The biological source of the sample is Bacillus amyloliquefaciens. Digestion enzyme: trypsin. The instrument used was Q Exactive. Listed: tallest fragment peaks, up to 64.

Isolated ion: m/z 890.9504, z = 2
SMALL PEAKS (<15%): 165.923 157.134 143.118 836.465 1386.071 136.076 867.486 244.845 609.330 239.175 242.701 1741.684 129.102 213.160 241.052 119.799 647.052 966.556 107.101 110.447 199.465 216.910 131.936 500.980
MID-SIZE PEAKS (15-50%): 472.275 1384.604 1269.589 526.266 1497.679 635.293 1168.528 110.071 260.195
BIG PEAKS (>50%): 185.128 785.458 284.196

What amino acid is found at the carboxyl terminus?
Lysine (K).

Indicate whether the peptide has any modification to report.
Yes. Reportable: carbamidomethylation on C8.

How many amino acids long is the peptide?
It contains 16 residues.

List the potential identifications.
1. IAVLDTGC[Carbamidomethyl]DINHPDLK (near certain, 99%)

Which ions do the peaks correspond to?
185.128	b2+
284.196	b3+
472.275	y4+
1384.604	y12+
1269.589	y11+
1497.679	y13+
635.293	y11++
1168.528	y10+
110.071	immonium H
260.195	y2+
157.134	a2+
836.465	y7+
609.330	y5+
129.102	y1-H2O+
213.160	int(VL)